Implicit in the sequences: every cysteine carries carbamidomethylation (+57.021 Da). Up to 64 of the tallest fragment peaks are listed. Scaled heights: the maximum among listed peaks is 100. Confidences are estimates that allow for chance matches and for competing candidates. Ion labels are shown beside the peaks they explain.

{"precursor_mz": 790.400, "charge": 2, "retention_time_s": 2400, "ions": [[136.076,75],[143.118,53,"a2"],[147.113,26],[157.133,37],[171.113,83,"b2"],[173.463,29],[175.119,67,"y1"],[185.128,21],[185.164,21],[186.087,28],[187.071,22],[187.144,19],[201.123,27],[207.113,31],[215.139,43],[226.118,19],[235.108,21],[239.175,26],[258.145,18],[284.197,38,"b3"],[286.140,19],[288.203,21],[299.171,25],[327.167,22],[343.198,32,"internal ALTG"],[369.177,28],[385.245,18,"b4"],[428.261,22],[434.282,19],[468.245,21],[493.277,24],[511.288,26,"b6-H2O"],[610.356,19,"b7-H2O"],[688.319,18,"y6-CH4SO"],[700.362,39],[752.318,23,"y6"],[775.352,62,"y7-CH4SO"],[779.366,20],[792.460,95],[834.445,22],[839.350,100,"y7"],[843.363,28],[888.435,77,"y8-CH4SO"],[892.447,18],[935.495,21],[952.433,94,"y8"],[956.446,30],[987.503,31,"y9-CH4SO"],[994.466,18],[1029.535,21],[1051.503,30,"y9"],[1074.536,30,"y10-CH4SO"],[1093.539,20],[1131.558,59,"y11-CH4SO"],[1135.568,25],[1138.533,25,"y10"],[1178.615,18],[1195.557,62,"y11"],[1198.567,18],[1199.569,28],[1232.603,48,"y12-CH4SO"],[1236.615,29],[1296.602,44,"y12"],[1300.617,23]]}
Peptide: VALTGSVLSNNAM[+15.9949]MR, probability 0.50; alternatively VALTGSVLSNNAMM[+15.9949]R, probability 0.45
Precursor neutral mass: 1578.785 Da

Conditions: Proteins were proteolysed with trypsin. Fragmentation was carried out by HCD, with Orbitrap Fusion as the instrument.